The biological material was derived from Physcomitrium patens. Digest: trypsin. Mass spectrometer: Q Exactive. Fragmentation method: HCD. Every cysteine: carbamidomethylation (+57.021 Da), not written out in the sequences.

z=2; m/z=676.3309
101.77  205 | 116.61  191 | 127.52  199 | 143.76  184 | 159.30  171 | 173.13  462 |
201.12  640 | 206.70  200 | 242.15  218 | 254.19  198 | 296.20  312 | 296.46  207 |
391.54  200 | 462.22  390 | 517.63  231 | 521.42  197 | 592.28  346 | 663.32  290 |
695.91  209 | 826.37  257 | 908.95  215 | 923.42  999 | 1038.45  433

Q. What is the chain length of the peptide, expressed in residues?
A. Number of residues: 13.

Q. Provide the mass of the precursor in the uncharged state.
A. Subtract 1.00728 from the m/z and multiply the result by 2: 1350.647 Da.

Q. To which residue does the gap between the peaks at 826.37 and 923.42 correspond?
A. Subtraction gives 97.05, which matches the residue mass of proline (P) (97.05).

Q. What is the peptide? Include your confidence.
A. VTIDPYAGSESGR [high]

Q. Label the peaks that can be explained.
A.
y8	826.37
y9	923.42
y9²⁺	462.22
y10	1038.45
b2	201.12
b3-H2O	296.20
a2	173.13

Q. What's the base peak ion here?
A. That's y9 at m/z 923.42, in other words the last 9 residues (PYAGSESGR), charge 1+.

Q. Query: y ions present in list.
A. y8, y9 and y10.